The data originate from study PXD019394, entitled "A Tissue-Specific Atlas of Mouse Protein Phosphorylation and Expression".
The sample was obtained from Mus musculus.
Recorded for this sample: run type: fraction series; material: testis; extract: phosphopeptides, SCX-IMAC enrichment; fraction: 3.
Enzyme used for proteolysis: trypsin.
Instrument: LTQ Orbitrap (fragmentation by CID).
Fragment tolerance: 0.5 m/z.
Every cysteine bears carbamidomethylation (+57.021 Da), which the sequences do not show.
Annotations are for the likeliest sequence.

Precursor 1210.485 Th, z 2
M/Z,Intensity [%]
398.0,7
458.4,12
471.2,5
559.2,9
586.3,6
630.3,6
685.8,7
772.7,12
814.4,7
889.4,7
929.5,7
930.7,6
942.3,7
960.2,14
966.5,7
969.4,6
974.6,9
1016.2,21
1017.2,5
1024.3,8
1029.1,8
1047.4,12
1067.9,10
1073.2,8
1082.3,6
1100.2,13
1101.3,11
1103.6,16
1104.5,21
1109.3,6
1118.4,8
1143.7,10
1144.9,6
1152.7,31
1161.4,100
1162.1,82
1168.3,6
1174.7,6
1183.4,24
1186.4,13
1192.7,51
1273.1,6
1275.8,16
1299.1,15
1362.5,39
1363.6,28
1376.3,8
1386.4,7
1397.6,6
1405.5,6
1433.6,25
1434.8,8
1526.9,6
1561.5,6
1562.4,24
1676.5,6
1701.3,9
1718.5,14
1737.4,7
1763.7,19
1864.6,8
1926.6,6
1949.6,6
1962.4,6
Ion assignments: 458.4 y4 | 471.2 b4 | 559.2 b6-98 | 586.3 y5 | 814.4 y7 | 889.4 b9-98 | 929.5 y8 | 960.2 b10-98 | 966.5 y19-18^2+ | 969.4 b9-18 | 1016.2 y9 | 1017.2 y9 isotope | 1047.4 b11-98 | 1103.6 y10 | 1118.4 b12-98 | 1161.4 precursor-98^2+ | 1186.4 y11-18 | 1275.8 y12 | 1299.1 b13-18 | 1362.5 y13 | 1363.6 y13 isotope | 1376.3 a14 | 1386.4 b14-18 | 1433.6 y14 | 1561.5 y15 | 1676.5 y16 | 1718.5 b17-17 | 1763.7 y17 | 1864.6 b19-98 | 1949.6 y19 | 1962.4 b19
Suggested sequence: MGS(ph)DGESDQASATSSDEVQSPVR
Chance of being right: 70%
Alternatives: MGSDGES(ph)DQASATSSDEVQSPVR, 25%
Species: Mus musculus